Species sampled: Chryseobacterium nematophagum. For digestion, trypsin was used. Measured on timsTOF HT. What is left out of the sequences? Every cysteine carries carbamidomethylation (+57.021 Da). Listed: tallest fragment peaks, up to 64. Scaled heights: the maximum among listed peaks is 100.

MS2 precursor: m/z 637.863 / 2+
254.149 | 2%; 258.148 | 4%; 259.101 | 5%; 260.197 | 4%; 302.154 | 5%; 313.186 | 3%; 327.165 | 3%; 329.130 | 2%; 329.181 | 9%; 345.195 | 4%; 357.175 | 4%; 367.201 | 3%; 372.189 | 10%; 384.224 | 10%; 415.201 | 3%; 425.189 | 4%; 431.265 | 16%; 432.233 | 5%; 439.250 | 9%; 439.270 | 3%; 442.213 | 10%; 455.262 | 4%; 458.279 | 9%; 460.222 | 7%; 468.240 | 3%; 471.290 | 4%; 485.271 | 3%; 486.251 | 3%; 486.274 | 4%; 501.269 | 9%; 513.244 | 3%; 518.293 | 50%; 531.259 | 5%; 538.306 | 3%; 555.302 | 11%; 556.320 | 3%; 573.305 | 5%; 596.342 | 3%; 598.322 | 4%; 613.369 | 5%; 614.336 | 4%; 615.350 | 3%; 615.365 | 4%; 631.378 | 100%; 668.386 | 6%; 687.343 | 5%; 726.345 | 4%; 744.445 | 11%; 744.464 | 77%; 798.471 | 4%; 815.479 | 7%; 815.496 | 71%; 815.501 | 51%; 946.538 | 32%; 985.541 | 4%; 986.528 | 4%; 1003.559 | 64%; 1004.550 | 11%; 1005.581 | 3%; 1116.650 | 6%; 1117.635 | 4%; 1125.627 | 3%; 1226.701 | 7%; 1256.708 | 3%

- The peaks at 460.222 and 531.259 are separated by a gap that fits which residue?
  A residue mass of 71.037, that of alanine (A), matches the observed gap of 71.037.

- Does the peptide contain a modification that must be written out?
  No.

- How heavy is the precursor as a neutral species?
  1273.711 Da = 2 × (m/z − 1.00728).

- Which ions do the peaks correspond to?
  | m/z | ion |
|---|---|
| 260.197 | y2 +LK |
| 431.265 | y4 +NG |
| 518.293 | y5 +S |
| 631.378 | y6 +L |
| 744.464 | y7 +I |
| 815.496 | y8 +A |
| 946.538 | y9 +M |
| 1003.559 | y10 +G |
| 1116.650 | y11 +L |
| 329.181 | b4 |
| 460.222 | b5 +M |
| 531.259 | b6 +A |
| 501.269 | y5-NH3 |
| 613.369 | y6-H2O |
| 798.471 | y8-NH3 |
| 985.541 | y10-H2O |
| 986.528 | y10-NH3 |
| 254.149 | b3-H2O |
| 442.213 | b5-H2O |
| 513.244 | b6-H2O |
| 259.101 | int SNG |
| 302.154 | int LGM |
| 372.189 | int LSNG |

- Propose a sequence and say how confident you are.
  ASLGMAILSNGLK
Probability correct: 99%
Not ruled out: none